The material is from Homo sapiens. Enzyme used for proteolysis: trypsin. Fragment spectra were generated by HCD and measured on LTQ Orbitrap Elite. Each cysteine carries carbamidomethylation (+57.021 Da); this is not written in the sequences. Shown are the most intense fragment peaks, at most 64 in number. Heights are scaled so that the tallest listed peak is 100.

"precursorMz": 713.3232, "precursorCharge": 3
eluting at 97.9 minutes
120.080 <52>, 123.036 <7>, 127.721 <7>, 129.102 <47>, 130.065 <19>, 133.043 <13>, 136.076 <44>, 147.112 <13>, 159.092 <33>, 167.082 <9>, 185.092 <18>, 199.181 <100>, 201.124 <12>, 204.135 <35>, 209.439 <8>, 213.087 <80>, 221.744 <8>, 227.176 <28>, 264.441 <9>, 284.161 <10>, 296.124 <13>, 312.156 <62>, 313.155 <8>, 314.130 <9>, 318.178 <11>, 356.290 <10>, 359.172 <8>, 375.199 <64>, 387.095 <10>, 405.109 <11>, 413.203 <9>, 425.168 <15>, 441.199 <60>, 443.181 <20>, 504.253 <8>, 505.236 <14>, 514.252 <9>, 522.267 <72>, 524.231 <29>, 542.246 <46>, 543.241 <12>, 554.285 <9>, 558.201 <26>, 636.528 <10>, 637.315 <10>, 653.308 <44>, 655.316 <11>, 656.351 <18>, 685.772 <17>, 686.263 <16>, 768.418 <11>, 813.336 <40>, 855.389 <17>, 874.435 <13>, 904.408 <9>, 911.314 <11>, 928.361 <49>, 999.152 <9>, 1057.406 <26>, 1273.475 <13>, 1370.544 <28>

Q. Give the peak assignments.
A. {"147.112": "y1 +K", "204.135": "y2 +G", "318.178": "y3 +N", "375.199": "y4 +G", "522.267": "y5 +F", "653.308": "y6 +M", "813.336": "y7 +C", "928.361": "y8 +D", "1057.406": "y9 +E", "1273.475": "y11 +SE", "1370.544": "y12 +P", "685.772": "y12²⁺", "227.176": "b2 +LL", "768.418": "b7", "129.102": "y1-H2O", "505.236": "y5-NH3", "199.181": "a2", "167.082": "int PS-H2O", "185.092": "int PS", "213.087": "int PD", "312.156": "int PDV", "387.095": "int EDC-H2O", "405.109": "int EDC", "441.199": "int PDVE", "443.181": "int PSEE", "542.246": "int PDVET", "558.201": "int PSEED", "120.080": "immonium F", "133.043": "immonium C(cam)"}

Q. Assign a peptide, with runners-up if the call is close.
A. LLPDVETPSEEDCMFGNGK, high

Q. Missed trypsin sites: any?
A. It has none.

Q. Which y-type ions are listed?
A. y1, y2, y3, y4, y5, y6, y7, y8, y9, y11 and y12.

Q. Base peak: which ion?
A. m/z 199.181 = a2; the first 2 residues (LL), charge 1+, minus CO.